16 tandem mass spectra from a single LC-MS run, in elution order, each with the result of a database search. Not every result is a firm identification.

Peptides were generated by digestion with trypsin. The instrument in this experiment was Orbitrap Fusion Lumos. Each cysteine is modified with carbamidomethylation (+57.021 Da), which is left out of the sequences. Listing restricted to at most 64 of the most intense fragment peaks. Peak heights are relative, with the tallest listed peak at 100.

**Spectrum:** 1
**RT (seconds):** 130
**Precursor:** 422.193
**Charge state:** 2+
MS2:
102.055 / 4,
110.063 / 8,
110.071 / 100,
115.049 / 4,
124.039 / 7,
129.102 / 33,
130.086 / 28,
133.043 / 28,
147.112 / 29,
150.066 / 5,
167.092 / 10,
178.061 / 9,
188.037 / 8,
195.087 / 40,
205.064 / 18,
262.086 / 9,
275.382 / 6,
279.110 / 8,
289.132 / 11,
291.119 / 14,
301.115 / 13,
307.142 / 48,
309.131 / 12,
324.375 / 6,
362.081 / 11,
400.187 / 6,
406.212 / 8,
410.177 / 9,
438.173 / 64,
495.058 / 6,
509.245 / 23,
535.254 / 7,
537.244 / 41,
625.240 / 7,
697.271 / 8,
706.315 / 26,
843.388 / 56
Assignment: HGNEVCK, probability 99%
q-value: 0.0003
Precursor neutral mass: 842.371 Da
Fragment matches:
102.055	Imm-E
110.071	Imm-H
129.102	y1-18
130.086	y1-17
133.043	Imm-C(cam)
147.112	y1
167.092	a2
195.087	b2
289.132	y2-18
291.119	b3-18
301.115	int(GNE)
307.142	y2
309.131	b3
406.212	y3
410.177	a4
438.173	b4
509.245	a5
535.254	y4
537.244	b5
697.271	b6
706.315	y6

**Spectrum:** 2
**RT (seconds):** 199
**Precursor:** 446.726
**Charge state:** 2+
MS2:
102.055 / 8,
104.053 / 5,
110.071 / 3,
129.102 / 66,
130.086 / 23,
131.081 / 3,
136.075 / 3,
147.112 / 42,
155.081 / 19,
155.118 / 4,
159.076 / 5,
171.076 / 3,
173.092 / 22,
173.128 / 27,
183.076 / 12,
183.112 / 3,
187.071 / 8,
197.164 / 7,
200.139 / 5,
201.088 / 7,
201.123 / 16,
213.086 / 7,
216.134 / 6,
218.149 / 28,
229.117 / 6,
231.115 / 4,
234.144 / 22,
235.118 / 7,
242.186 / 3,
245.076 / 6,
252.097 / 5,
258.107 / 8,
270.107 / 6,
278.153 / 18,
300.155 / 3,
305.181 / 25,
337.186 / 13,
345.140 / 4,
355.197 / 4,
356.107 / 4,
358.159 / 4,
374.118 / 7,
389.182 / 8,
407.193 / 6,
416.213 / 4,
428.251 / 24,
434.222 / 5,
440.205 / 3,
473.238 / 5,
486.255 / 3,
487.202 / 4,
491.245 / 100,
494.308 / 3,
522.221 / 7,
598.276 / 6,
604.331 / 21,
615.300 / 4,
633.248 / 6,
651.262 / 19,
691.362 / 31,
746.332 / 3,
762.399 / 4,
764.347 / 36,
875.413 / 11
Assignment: KLEDEMK, probability 98%
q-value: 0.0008
Precursor neutral mass: 891.437 Da
Fragment matches:
102.055	Imm-E
104.053	Imm-M
129.102	y1-18
130.086	y1-17
147.112	y1
235.118	b4-17(2+)
242.186	b2
278.153	y2
356.107	int(EDE-18)
358.159	int(LED)
374.118	int(EDE)
389.182	y3-18
407.193	y3
486.255	b4
487.202	int(LEDE)
522.221	y4
598.276	b5-17
615.300	b5
633.248	y5-18
651.262	y5
746.332	b6
764.347	y6
Further peaks fit a co-eluting peptide: EASLGEASK [z=2] - b2 201.088, y2 234.144, y3 305.181, y4 434.222, y5 491.245, y6 604.331, y7 691.362, y8 762.399

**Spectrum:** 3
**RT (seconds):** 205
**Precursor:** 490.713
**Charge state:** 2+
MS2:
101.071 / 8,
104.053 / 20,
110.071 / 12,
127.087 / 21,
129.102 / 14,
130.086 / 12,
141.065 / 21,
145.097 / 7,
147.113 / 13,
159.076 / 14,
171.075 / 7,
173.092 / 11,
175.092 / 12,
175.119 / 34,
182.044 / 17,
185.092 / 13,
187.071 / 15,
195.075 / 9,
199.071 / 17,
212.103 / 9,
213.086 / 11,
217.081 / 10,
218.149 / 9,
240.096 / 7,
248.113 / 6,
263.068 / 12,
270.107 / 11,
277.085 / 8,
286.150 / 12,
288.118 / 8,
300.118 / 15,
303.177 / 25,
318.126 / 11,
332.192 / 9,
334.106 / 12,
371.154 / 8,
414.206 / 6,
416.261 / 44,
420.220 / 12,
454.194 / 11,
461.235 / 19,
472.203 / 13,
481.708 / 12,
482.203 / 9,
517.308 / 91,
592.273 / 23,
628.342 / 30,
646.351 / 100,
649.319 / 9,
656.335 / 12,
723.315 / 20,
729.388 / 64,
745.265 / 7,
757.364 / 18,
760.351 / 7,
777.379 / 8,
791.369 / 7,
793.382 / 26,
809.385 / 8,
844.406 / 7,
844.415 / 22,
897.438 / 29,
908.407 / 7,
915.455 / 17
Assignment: QEMMENAK, probability 99%
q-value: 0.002
Precursor neutral mass: 979.411 Da
Fragment matches:
101.071	a1
104.053	Imm-M
129.102	y1-18
130.086	y1-17
147.113	y1
218.149	y2
240.096	b2-18
332.192	y3
461.235	y4
481.708	precursor-18(2+)
482.203	precursor-17(2+)
592.273	y5
723.315	y6
745.265	b6-18

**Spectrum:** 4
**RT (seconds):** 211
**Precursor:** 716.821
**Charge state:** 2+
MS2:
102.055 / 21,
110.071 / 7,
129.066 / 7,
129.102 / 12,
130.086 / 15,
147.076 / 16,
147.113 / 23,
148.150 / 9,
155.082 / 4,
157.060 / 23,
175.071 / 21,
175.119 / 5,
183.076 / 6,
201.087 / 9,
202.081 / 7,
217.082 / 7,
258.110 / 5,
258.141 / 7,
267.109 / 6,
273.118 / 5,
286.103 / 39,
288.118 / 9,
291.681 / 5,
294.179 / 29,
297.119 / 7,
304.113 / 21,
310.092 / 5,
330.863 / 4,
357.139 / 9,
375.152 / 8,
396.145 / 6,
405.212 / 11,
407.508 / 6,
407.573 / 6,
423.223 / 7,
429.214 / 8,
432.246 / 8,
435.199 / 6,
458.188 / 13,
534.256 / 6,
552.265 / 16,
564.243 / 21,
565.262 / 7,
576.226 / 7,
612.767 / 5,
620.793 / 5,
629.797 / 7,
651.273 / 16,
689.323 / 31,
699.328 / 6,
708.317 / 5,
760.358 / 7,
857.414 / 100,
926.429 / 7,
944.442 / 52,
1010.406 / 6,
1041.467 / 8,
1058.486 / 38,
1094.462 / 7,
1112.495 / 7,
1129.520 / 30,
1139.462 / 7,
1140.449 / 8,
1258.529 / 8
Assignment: SSEANSPAHEEFK, probability 99%
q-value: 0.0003
Precursor neutral mass: 1431.627 Da
Fragment matches:
102.055	Imm-E
110.071	Imm-H
129.102	y1-18
130.086	y1-17
147.076	a2
147.113	y1
157.060	b2-18
175.071	b2
183.076	int(EA-18)
201.087	int(EA)
202.081	int(NS)
217.082	int(SE)
267.109	int(HE)
273.118	int(ANS)
286.103	b3-18
288.118	int(SEA)
294.179	y2
304.113	b3
357.139	b4-18
375.152	b4
405.212	y3-18
423.223	y3
429.214	y7(2+)
435.199	int(PAHE)
534.256	y4-18
552.265	y4
564.243	int(PAHEE)
565.262	y10(2+)
576.226	b6
629.797	y11(2+)
689.323	y5
708.317	precursor-17(2+)
760.358	y6
857.414	y7
926.429	y8-18
944.442	y8
1010.406	b10
1041.467	y9-17
1058.486	y9
1112.495	y10-17
1129.520	y10
1139.462	b11

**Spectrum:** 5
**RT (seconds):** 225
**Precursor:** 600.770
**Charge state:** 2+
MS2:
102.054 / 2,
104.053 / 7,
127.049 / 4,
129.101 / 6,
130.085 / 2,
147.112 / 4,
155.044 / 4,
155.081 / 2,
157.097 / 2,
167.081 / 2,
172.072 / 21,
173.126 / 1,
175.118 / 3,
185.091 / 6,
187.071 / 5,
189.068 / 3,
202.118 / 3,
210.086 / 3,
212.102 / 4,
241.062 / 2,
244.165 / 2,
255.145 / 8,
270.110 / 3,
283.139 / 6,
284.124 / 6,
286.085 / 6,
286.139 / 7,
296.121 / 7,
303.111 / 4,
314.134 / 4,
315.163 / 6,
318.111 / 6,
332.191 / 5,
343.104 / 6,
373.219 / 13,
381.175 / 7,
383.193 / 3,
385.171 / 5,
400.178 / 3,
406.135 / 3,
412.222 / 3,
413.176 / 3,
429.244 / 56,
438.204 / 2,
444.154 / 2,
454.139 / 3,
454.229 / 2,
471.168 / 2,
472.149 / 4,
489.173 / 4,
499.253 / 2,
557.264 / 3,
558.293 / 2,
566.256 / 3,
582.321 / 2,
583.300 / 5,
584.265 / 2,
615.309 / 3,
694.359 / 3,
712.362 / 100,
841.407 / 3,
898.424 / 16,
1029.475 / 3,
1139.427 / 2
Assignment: GNMGEPGEPGQK, probability 99%
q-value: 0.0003
Precursor neutral mass: 1199.525 Da
Fragment matches:
102.054	Imm-E
104.053	Imm-M
129.101	y1-18
130.085	y1-17
147.112	y1
155.044	b2-17
155.081	int(PG)
172.072	b2
187.071	int(GE)
189.068	int(MG)
283.139	int(PGQ)
284.124	int(GEP)
286.085	b3-17
303.111	b3
315.163	y3-17
318.111	int(MGE)
332.191	y3
343.104	b4-17
381.175	int(PGEP)
412.222	y4-17
429.244	y4
471.168	b5-18
472.149	b5-17
489.173	b5
558.293	y5
566.256	int(PGEPGQ)
615.309	y6
694.359	y7-18
712.362	y7
841.407	y8
898.424	y9
1029.475	y10

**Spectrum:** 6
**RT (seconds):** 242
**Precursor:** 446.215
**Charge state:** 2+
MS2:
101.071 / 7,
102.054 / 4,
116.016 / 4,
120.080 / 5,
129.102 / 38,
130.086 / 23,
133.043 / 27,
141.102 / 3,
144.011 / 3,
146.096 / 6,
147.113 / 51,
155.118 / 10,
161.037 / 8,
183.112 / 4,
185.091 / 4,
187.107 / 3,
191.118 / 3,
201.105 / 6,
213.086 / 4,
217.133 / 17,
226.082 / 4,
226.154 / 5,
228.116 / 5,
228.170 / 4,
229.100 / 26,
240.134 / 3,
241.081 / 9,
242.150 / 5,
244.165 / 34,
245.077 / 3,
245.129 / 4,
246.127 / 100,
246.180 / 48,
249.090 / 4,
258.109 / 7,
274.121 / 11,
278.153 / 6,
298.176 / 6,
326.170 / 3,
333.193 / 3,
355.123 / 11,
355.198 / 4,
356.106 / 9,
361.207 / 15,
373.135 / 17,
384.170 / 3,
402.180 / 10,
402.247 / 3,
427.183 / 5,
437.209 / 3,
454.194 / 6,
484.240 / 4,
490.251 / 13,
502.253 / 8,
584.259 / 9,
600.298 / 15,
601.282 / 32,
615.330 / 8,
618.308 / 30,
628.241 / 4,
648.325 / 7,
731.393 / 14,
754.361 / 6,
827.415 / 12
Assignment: CLQEDVK, probability 99%
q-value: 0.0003
Precursor neutral mass: 890.415 Da
Fragment matches:
101.071	Imm-Q
102.054	Imm-E
129.102	y1-18
130.086	y1-17
133.043	a1
147.113	y1
228.170	y2-18
242.150	int(LQ)
245.077	int(ED)
246.127	a2
246.180	y2
258.109	int(QE)
274.121	b2
355.123	int(QED-18)
361.207	y3
373.135	int(QED)
384.170	b3-18
402.180	b3
437.209	precursor-18(2+)
490.251	y4
600.298	y5-18
601.282	y5-17
618.308	y5
628.241	b5-18
731.393	y6

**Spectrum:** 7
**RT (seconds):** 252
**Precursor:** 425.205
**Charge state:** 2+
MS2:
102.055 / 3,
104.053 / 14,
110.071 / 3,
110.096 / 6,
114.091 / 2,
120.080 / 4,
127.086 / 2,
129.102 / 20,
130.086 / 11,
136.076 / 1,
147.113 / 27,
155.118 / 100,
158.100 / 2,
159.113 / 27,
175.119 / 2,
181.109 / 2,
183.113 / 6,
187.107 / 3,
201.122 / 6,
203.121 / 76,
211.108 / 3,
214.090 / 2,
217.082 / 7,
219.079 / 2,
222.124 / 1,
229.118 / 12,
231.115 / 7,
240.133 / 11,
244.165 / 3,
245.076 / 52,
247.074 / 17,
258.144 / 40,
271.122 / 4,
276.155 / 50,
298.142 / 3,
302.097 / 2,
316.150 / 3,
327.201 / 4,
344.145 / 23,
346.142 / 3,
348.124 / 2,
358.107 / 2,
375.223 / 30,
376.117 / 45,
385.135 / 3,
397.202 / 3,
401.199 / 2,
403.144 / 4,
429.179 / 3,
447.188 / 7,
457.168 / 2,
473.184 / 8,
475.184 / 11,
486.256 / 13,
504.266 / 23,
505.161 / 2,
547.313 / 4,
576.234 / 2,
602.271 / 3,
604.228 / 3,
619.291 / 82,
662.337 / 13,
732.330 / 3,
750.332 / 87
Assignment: VMDEVEK, probability 99%
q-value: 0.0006
Precursor neutral mass: 848.395 Da
Fragment matches:
102.055	Imm-E
104.053	Imm-M
129.102	y1-18
130.086	y1-17
147.113	y1
201.122	int(EV-28)
203.121	a2
211.108	int(EV-18)
217.082	int(DE-28)
219.079	int(MD-28)
229.118	int(EV)
231.115	b2
245.076	int(DE)
247.074	int(MD)
258.144	y2-18
276.155	y2
344.145	int(DEV)
346.142	b3
358.107	int(MDE-18)
375.223	y3
376.117	int(MDE)
447.188	a4
473.184	int(DEVE)
475.184	b4
486.256	y4-18
504.266	y4
602.271	y5-17
619.291	y5
750.332	y6

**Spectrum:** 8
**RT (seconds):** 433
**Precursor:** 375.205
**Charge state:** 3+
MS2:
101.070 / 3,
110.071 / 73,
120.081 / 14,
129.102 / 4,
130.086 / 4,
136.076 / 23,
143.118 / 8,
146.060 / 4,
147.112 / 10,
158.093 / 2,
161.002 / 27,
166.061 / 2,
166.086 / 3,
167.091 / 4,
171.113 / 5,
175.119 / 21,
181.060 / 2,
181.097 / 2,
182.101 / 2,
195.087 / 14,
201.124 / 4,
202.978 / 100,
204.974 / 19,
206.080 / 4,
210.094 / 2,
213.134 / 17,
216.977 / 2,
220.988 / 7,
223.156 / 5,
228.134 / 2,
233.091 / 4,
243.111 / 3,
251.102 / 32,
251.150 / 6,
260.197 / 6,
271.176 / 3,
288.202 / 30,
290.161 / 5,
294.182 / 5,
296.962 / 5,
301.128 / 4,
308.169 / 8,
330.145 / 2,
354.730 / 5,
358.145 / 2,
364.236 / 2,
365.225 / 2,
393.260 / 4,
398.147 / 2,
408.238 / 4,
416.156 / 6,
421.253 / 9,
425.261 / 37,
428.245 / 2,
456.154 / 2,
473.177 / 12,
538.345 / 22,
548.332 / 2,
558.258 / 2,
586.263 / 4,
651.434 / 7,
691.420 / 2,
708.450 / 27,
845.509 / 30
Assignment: DYHGLIHIR, probability 99%
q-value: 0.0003
Precursor neutral mass: 1122.593 Da
Fragment matches:
110.071	Imm-H
136.076	Imm-Y
143.118	int(GL-28)
158.093	y1-17
167.091	int(HG-28)
171.113	int(GL)
175.119	y1
195.087	int(HG)
213.134	y3(2+)
223.156	int(IH-28)
251.102	a2
251.150	int(IH)
271.176	y2-17
288.202	y2
301.128	int(YH)
308.169	int(HGL)
354.730	y6(2+)
364.236	int(LIH)
398.147	b3-18
408.238	y3-17
416.156	b3
421.253	int(HGLI)
425.261	y3
473.177	b4
538.345	y4
586.263	b5
651.434	y5
691.420	y6-17
708.450	y6
845.509	y7

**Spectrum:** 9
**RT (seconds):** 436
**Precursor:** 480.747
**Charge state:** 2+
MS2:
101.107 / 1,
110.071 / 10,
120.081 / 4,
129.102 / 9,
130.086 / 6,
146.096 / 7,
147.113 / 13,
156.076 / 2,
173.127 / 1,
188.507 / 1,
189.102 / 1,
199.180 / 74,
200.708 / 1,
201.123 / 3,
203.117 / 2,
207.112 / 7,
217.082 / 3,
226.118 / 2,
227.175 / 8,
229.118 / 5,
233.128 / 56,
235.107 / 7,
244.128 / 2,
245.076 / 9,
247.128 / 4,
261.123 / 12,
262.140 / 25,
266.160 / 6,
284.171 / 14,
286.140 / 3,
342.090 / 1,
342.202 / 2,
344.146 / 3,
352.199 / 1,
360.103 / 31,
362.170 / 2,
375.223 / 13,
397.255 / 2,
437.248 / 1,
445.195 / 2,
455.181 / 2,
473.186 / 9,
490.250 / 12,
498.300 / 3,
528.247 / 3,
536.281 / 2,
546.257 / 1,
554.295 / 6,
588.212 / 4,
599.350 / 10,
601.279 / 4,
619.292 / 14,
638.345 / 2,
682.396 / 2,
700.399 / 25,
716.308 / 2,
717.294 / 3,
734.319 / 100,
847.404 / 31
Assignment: LLDEDLDK, probability 99%
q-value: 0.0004
Precursor neutral mass: 959.479 Da
Fragment matches:
101.107	Imm-K
129.102	y1-18
130.086	y1-17
147.113	y1
199.180	a2
201.123	int(LD-28)
217.082	int(DE-28)
227.175	b2
229.118	int(LD)
244.128	y2-18
245.076	int(DE)
262.140	y2
342.090	int(DED-18)
342.202	b3
344.146	int(DLD)
360.103	int(DED)
375.223	y3
473.186	int(LDED)
490.250	y4
601.279	y5-18
619.292	y5
716.308	y6-18
717.294	y6-17
734.319	y6
847.404	y7

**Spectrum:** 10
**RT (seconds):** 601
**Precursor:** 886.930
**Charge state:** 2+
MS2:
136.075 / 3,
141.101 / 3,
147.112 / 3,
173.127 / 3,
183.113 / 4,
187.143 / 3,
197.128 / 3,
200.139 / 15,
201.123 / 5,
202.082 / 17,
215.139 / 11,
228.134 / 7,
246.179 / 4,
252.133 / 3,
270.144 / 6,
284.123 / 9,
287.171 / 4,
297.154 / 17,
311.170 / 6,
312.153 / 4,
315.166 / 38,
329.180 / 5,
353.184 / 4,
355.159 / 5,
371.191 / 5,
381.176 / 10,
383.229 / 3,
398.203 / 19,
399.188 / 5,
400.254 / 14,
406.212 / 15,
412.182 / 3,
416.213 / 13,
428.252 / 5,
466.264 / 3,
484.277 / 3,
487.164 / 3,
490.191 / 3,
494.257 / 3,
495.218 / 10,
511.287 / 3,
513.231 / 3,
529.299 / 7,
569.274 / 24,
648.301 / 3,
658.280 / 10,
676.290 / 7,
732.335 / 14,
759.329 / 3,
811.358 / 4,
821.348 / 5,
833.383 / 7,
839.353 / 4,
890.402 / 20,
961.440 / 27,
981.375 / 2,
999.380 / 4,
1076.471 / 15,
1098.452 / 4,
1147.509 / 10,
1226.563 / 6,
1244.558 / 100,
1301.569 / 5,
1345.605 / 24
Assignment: ISNITPADAGTYYCVK, probability 99%
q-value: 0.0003
Precursor neutral mass: 1771.845 Da
Fragment matches:
136.075	Imm-Y
147.112	y1
173.127	a2
183.113	b2-18
187.143	int(IT-28)
197.128	int(IT-18)
200.139	int(NI-28)
201.123	b2
202.082	int(SN)
215.139	int(IT)
228.134	int(NI)
246.179	y2
252.133	int(TPA-18)
270.144	int(TPA)
284.123	int(PAD)
287.171	a3
297.154	b3-18
311.170	int(NIT-18)
315.166	b3
329.180	int(NIT)
355.159	int(PADA)
383.229	int(ITPA)
400.254	a4
406.212	y3
412.182	int(PADAG)
416.213	int(SNIT)
428.252	b4
487.164	int(YYC)
511.287	b5-18
513.231	int(PADAGT)
529.299	b5
569.274	y4
732.335	y5
833.383	y6
890.402	y7
961.440	y8
1076.471	y9
1147.509	y10
1226.563	y11-18
1244.558	y11
1345.605	y12

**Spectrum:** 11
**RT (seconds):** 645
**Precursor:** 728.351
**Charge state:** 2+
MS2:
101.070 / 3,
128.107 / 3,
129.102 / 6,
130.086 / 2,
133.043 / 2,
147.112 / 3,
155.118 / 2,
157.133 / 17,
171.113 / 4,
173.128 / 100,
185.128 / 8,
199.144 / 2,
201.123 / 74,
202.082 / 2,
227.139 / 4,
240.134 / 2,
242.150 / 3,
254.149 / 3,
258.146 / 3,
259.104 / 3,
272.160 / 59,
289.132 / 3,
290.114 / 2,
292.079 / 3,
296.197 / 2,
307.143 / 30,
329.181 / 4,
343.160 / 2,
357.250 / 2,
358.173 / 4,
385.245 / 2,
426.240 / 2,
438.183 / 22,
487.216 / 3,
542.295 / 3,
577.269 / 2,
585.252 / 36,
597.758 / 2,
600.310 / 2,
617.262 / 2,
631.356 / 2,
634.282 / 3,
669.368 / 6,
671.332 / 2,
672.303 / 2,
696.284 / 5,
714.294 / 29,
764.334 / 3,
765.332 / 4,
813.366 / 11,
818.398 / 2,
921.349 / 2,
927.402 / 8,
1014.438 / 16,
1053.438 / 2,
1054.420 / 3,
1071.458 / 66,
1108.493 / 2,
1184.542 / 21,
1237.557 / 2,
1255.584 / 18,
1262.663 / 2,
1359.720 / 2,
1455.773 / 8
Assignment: TVALGSNVEFMCK, probability 99%
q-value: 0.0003
Precursor neutral mass: 1454.687 Da
Fragment matches:
129.102	y1-18
130.086	y1-17
133.043	Imm-C(cam)
147.112	y1
157.133	int(AL-28)
171.113	int(VA)
173.128	a2
185.128	int(AL)
201.123	b2
202.082	int(SN)
240.134	int(LGS-18)
242.150	int(ALG)
254.149	b3-18
258.146	int(LGS)
259.104	int(GSN)
272.160	b3
289.132	y2-18
290.114	y2-17
292.079	int(MC)
307.143	y2
329.181	int(ALGS)
343.160	int(NVE)
357.250	a4
358.173	int(GSNV)
385.245	b4
438.183	y3
585.252	y4
696.284	y5-18
714.294	y5
813.366	y6
927.402	y7
1014.438	y8
1053.438	y9-18
1071.458	y9
1184.542	y10
1255.584	y11

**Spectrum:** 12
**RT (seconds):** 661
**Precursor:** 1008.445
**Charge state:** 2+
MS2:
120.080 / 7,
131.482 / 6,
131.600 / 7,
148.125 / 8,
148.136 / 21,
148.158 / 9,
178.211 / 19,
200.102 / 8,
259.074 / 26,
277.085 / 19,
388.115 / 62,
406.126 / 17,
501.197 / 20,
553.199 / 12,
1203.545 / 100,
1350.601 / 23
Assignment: EM(ox)ELFFPSSGGCGPANTAK, probability 60%
Precursor neutral mass: 2014.875 Da
Fragment matches:
120.080	Imm-F
259.074	b2-18
277.085	b2
388.115	b3-18
406.126	b3
501.197	b4-18
1203.545	y13
1350.601	y14

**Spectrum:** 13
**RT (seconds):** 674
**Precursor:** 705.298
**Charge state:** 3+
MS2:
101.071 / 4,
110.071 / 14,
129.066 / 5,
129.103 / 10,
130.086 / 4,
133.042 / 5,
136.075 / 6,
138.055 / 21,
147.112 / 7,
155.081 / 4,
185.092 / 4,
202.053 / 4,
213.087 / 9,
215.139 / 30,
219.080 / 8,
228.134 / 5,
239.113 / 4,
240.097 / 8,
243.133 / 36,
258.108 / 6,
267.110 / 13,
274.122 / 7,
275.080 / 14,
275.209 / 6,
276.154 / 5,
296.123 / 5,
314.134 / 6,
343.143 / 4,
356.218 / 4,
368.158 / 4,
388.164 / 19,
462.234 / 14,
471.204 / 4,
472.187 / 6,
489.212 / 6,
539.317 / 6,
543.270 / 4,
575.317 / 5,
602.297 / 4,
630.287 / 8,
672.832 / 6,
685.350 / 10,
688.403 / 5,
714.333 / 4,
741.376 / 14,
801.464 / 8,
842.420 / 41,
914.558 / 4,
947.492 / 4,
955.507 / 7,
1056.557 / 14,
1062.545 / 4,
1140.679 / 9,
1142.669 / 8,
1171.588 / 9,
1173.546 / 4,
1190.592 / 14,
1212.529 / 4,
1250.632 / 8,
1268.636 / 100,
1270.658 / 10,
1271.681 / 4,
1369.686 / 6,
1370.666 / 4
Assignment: EQQEMQQM(ox)YDMIMQHK, probability 50%; or EQQEMQQMYDM(ox)IMQHK, probability 35%
Precursor neutral mass: 2112.872 Da
Fragment matches, assuming the first:
101.071	Imm-Q
110.071	Imm-H
129.103	y1-18
130.086	y1-17
136.075	Imm-Y
147.112	y1
240.097	b2-18
258.108	b2
368.158	b3-18
543.270	y4
1212.529	y9

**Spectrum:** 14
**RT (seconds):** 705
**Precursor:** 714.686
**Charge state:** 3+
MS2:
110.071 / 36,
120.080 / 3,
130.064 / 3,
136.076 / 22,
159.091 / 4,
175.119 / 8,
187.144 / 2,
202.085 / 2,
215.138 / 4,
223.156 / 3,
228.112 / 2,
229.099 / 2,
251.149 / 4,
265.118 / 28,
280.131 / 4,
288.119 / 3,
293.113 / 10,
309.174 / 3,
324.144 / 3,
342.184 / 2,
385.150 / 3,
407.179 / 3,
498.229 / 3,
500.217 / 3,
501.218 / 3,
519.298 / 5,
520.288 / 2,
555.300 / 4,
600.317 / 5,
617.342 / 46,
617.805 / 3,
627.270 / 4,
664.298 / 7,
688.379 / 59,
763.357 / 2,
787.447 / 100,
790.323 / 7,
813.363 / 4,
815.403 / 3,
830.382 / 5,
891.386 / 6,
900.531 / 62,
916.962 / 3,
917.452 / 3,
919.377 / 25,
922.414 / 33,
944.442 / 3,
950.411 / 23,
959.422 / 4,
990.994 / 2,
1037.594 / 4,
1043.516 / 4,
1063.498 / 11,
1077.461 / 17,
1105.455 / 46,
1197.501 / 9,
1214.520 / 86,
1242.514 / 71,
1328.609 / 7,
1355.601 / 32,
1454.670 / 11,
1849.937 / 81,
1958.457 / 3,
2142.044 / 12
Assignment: YEPERDEWHLVAPMLTR, probability 99%
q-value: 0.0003
Precursor neutral mass: 2141.036 Da
Fragment matches:
110.071	Imm-H
136.076	Imm-Y
159.091	Imm-W
175.119	y1
187.144	int(LT-28)
215.138	int(LT)
223.156	int(HL-28)
229.099	int(PM)
251.149	int(HL)
265.118	a2
293.113	b2
309.174	y5(2+)
324.144	int(WH)
342.184	int(PML)
498.229	int(PERD)
519.298	y9(2+)
520.288	y4
600.317	y5-17
617.342	y5
627.270	int(PERDE)
688.379	y6
763.357	b12(2+)
787.447	y7
891.386	a7
900.531	y8
916.962	y15-17(2+)
919.377	b7
1037.594	y9
1077.461	a8
1105.455	b8
1214.520	a9
1242.514	b9
1355.601	b10
1454.670	b11
1849.937	y15
2142.044	precursor

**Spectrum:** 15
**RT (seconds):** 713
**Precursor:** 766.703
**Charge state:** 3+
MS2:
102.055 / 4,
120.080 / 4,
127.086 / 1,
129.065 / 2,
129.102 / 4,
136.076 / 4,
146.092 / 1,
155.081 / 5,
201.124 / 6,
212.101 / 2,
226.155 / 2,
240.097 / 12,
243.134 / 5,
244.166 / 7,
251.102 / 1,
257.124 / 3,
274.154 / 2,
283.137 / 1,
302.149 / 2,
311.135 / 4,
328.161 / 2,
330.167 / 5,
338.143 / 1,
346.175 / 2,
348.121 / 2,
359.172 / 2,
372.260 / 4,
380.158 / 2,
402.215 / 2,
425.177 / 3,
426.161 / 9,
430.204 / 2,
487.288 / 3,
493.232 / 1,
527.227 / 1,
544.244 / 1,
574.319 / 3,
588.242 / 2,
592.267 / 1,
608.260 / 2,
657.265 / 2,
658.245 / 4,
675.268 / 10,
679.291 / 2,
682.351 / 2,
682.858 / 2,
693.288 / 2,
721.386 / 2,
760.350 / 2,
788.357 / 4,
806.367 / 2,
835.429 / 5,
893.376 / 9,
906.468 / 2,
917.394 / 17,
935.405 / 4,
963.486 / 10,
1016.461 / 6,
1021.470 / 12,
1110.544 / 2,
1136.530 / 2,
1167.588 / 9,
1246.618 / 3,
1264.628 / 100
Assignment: QQADYSLEVPGFGANFSDKPK, probability 99%
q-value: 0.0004
Precursor neutral mass: 2297.087 Da
Fragment matches:
102.055	Imm-E
120.080	Imm-F
127.086	int(PG-28)
129.065	int(GA)
129.102	y1-18
136.076	Imm-Y
155.081	int(PG)
201.124	int(SL)
226.155	y2-18
240.097	b2-17
243.134	int(LE)
244.166	y2
251.102	int(YS)
257.124	b2
302.149	int(PGF)
311.135	b3-17
328.161	b3
330.167	int(SLE)
359.172	int(PGFG)
372.260	y3
425.177	b4-18
426.161	b4-17
487.288	y4
493.232	int(YSLE)
574.319	y5
588.242	b5-18
675.268	b6-18
682.351	y13(2+)
682.858	y13(2+) M+1
693.288	b6
721.386	y6
788.357	b7-18
806.367	b7
835.429	y7
906.468	y8
917.394	b8-18
935.405	b8
963.486	y9
1016.461	b9-18
1110.544	y10
1167.588	y11
1246.618	y12-18
1264.628	y12

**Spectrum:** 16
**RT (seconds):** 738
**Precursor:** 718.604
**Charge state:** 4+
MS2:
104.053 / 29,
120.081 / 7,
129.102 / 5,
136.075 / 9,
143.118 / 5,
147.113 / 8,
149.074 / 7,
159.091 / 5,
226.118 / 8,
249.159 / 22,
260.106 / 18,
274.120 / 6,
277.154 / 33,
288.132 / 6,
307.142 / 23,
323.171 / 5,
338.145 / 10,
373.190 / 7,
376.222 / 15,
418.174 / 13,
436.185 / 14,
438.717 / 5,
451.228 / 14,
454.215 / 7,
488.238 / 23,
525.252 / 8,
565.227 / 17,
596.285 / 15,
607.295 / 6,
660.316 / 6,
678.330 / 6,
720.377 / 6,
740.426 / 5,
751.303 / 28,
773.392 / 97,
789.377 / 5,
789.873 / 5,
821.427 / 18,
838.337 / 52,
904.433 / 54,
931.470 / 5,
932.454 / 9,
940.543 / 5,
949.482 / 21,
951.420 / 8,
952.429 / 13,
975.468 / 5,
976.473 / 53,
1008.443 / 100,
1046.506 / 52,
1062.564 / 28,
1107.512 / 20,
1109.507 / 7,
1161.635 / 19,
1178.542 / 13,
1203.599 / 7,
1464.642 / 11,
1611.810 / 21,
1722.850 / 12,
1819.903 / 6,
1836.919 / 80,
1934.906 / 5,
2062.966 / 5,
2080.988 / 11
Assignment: MQLASFLEDPQYQDQHSLHTEIIK, probability 90%
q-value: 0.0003
Precursor neutral mass: 2870.387 Da
Fragment matches:
104.053	Imm-M
120.081	Imm-F
129.102	y1-18
136.075	Imm-Y
147.113	y1
260.106	b2
373.190	b3
660.316	b6-18
678.330	b6
740.426	y6
773.392	b7-18
940.543	y8
976.473	y16(2+)
1611.810	y13
1722.850	y14-17
1819.903	y15-17
1836.919	y15
1934.906	y16-17
2062.966	y17-18
2080.988	y17
Further peaks fit a co-eluting peptide: LYVIQTLEETTK [z=2] - b2 277.154, b3 376.222, y5 607.295, y6 720.377, y7 821.427, y8 949.482, y9 1062.564, y10 1161.635